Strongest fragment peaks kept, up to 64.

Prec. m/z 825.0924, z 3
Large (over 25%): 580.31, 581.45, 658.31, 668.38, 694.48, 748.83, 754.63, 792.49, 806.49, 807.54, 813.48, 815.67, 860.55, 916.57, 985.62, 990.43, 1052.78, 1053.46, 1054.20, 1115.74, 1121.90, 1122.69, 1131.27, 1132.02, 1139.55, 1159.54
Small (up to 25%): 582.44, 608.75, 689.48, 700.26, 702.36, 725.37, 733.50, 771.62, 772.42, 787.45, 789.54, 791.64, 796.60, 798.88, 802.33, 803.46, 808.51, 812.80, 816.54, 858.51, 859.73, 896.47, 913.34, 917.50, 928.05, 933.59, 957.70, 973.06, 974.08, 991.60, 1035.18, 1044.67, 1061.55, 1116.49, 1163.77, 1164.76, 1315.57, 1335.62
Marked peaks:
689.48,y6
933.59,y8 +IM
990.43,y9 +G
1061.55,y10 +A
791.64,y15 2+
916.57,y17 2+ +IH
973.06,y18 2+ +L
1053.46,y19 2+ +C[+57.0215]
1131.27,y21 2+ +GV
754.63,y21 3+
957.70,b18 2+
802.33,y7-H2O
803.46,y7-NH3
733.50,b14-H2O 2+
991.60,y9 isotope
Peptide matches:
- VLGVC[+57.0215]LIHC[+57.0215]TGTTAGIMEGLKDK - near certain, 99%
Modified residues: carbamidomethylation on C5 and carbamidomethylation on C9 | Chemical formula: C105H181N29O33S3 | Theoretical neutral mass: 2472.2539 Da | Intensity explained: 26% | Measured neutral mass: 2472.255 Da | Order not fixed by the main ion series: V1-L2, G3-V4, I7-H8, C9-T13, I16-M17, G19-K23

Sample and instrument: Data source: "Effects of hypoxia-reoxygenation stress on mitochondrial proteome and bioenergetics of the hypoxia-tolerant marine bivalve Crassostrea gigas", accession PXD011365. This one is from Magallana gigas. Experimental condition: material: gill mitochondria; extract: phosphoprotein-enriched mitochondrial proteins. Enzymatic digestion was performed using trypsin. Expect fragment mass errors of up to 0.5 m/z.